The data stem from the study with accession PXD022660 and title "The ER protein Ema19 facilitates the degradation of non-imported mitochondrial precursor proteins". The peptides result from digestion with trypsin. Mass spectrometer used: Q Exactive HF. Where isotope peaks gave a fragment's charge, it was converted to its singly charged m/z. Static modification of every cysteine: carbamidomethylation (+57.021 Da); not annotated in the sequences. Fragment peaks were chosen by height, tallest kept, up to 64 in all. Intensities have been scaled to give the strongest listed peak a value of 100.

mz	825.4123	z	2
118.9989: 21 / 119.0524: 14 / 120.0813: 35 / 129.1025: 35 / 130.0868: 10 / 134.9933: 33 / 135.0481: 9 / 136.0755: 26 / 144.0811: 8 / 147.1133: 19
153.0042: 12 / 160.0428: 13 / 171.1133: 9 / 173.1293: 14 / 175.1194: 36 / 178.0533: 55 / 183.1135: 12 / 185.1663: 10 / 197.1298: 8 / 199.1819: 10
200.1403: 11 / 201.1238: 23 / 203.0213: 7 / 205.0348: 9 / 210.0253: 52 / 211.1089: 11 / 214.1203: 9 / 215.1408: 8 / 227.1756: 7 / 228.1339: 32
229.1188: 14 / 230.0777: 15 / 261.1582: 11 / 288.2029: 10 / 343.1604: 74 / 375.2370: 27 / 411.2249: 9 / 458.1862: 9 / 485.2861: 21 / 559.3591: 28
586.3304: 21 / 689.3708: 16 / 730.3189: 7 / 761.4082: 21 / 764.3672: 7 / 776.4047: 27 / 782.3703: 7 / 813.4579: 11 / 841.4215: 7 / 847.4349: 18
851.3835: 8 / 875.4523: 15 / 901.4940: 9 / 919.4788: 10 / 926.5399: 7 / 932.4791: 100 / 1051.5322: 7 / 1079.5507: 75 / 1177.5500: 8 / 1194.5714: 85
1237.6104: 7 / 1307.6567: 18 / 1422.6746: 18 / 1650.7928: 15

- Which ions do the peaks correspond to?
  y1 175.1194, y2 288.2029, y3 375.2370, y5 559.3591, y7 761.4082, y8 875.4523, y9 932.4791, y10 1079.5507, y11 1194.5714, y12 1307.6567, y13 1422.6746, b2 228.1339, b3 343.1604, y11-NH3 1177.5500, b2-NH3 211.1089, a2 200.1403, int IS-CO 173.1293, int IS-H2O 183.1135, int IS 201.1238, int DL 229.1188, int ND 230.0777, int NDLD 458.1862, imm(F) 120.0813

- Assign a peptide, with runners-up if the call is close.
  LNDLDFGNSDAISLR (99%)

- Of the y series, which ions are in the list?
  y1, y2, y3, y5, y7, y8, y9, y10, y11, y12 and y13.